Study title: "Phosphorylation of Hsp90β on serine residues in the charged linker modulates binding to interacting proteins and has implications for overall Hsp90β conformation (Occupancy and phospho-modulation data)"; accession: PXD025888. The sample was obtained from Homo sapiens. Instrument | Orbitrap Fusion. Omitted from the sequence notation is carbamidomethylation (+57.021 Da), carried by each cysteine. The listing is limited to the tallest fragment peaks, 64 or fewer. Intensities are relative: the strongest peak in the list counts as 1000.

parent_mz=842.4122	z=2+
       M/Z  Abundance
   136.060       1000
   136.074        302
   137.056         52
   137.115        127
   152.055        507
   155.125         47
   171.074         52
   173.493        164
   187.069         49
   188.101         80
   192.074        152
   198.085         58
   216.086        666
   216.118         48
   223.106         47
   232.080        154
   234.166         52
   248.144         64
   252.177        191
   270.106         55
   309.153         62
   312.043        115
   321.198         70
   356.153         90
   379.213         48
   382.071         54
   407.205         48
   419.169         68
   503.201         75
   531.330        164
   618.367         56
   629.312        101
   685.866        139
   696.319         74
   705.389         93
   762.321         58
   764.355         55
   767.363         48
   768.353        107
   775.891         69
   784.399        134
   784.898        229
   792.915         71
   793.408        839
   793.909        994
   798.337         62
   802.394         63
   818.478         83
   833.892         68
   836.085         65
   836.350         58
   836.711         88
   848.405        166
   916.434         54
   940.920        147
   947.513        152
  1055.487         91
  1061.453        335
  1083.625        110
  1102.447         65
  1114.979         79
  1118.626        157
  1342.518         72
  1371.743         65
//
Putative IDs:
* NTSAEK[Label:13C(6)15N(2)]ELSSPIS[Phospho]PK[Label:13C(6)15N(2)] (99%)
Molecular formula: C55[13C]12H115N14[15N]4O29P; Mass error: -0.0 ppm; Backbone bonds with an ion: 6 of 14; Residues the ladder does not order: N1-E5, K6-E7, L8-S10, P11-I12
Interpreted peaks: 793.909 [precursor-H3PO4++ 13C]; 793.408 [precursor-H3PO4++]; 252.177 [y(2)+]; 531.330 [y(5)-H3PO4+]; 947.513 [y(9)-H3PO4+]; 685.866 [y(13)-H3PO4++]; 137.115 [y(1)-H2O+]; 1083.625 [y(10)-H3PO4+]; 768.353 [b(7)+]; 629.312 [y(5)+]; 705.389 [y(7)-H3PO4+]; 1055.487 [b(10)+]; 356.153 [b(4)-H2O+]; 818.478 [y(8)-H3PO4+]; 188.101 [a(2)+]; 503.201 [b(5)+]; 321.198 [y(3)-H3PO4+]; 833.892 [precursor-NH3++]; 419.169 [y(3)+]; 198.085 [b(2)-H2O+]; 618.367 [y(6)-H3PO4+]; 916.434 [y(8)+]; 234.166 [y(2)-H2O+]; 155.125 [y(1)+]